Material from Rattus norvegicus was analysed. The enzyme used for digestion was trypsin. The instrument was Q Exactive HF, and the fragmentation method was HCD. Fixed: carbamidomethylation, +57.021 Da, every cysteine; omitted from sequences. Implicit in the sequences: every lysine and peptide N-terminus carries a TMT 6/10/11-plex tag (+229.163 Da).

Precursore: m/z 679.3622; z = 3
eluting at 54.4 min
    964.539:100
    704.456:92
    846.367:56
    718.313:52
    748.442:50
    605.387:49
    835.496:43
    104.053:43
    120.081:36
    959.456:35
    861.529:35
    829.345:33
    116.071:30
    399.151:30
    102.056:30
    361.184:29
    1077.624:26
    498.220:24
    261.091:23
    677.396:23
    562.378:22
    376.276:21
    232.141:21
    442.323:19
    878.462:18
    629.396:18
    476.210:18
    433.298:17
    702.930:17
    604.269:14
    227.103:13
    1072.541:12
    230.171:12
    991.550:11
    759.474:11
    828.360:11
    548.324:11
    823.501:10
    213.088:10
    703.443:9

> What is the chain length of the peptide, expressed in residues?
Number of residues: 15.

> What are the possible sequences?
VLYVMELLQNQDEGR - 0.99

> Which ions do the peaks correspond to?
- b6, 964.539
- b4, 704.456
- y7, 846.367
- y6, 718.313
- b3, 605.387
- b5, 835.496
- imm(M), 104.053
- y8, 959.456
- y7-NH3, 829.345
- imm(E), 102.056
- y3, 361.184
- b7, 1077.624
- int. ME, 261.091
- y2, 232.141
- b2, 442.323
- y4, 476.210
- y5, 604.269
- y9, 1072.541
- whole tag, 230.171
- y7-H2O, 828.360

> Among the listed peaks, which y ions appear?
y2, y3, y4, y5, y6, y7, y8 and y9.

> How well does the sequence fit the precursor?
Calculation gives m/z 679.3610, hence an error of +1.8 ppm.

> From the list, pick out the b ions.
b2, b3, b4, b5, b6 and b7.

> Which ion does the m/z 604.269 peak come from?
For m/z 604.269, the assignment is y5: the last 5 residues (QDEGR), charge 1+.